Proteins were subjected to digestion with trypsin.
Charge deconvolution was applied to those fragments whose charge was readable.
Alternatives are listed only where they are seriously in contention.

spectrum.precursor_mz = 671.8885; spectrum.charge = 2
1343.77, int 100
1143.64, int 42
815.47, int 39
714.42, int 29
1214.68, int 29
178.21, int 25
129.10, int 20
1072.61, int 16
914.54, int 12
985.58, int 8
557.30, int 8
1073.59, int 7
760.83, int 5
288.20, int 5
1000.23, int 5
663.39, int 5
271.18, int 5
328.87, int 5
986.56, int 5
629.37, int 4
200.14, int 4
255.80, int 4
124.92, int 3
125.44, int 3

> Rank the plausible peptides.
KAASAVTPTVELR - 0.99

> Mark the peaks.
{"b2": 200.14, "b3": 271.18, "y2": 288.20, "b7": 629.37, "y6": 714.42, "y7": 815.47, "y8": 914.54, "y9": 985.58, "y10": 1072.61, "y11": 1143.64, "y12": 1214.68}